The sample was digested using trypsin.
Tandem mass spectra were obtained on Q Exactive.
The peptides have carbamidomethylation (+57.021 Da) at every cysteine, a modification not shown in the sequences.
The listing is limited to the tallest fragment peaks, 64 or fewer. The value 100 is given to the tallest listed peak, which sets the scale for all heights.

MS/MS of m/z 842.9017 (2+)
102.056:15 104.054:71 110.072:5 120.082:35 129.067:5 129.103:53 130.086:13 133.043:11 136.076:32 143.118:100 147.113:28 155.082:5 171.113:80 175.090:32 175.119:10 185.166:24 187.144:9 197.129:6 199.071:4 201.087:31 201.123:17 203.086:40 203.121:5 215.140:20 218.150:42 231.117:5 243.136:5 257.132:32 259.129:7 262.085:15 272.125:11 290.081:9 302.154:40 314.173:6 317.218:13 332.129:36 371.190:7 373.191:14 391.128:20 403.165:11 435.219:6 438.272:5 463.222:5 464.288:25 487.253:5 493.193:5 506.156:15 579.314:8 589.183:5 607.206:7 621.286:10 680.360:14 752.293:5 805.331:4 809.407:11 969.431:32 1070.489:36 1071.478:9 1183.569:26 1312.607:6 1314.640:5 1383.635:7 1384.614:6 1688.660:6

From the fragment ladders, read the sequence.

For the precursor at m/z 842.9017 in charge state 2+, the neutral mass is 1683.789 Da.

y series | from C-terminus | start H2O + H+ (19.018):
y1 147.113: +128.095 = K
y2 218.150: +71.037 = A
y3 317.218: +99.068 = V
y4 464.288: +147.070 = F
y5 579.314: +115.026 = D
y6 680.360: +101.046 = T
y7 809.407: +129.047 = E
y8 969.431: +160.024 = C(+57.02)
y9 1070.489: +101.058 = T
y10 1183.569: +113.080 = L/I
y11 1312.607: +129.038 = E
y12 1383.635: +71.028 = A
Spacing between the final y ion and MH+: 301.16 = unidentified residues

Series: b; read from: N-terminus; start: a proton (1.007):
b2 171.113: +170.106 = tentatively A + V, or G + L/I, order unknown
b3 302.154: +131.041 = M
b4 373.191: +71.037 = A

Partial sequence: [170.106]MAELTCETDFVAK. Mass does not tell L from I, so L stands for either.

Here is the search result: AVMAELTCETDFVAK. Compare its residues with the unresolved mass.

The gap of 170.106 is AV, calculated 170.106.
Calculated mass 1683.785 Da; observed 1683.789 Da.

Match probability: 99%
Peak identities: {"immonium E": 102.056, "immonium M": 104.054, "immonium F": 120.082, "y1-H2O": 129.103, "y1-NH3": 130.086, "immonium C(cam)": 133.043, "a2": 143.118, "y1": 147.113, "b2": 171.113, "internal MA-CO": 175.090, "internal LT-CO": 187.144, "internal LT-H2O": 197.129, "internal AE": 201.087, "y2-NH3": 201.123, "internal MA": 203.086, "internal VM-CO": 203.121, "internal LT": 215.140, "y2": 218.150, "internal VM": 231.117, "internal EL": 243.136, "internal TC": 262.085, "internal CE": 290.081, "b3": 302.154, "internal AEL": 314.173, "y3": 317.218, "internal MAE": 332.129, "b4": 373.191, "internal TCE": 391.128, "internal TDFV": 463.222, "y4": 464.288, "internal ETDF": 493.193, "internal CETD": 506.156, "y5": 579.314, "y6": 680.360, "y7": 809.407, "y8": 969.431, "y9": 1070.489, "y10": 1183.569, "y11": 1312.607, "y12": 1383.635}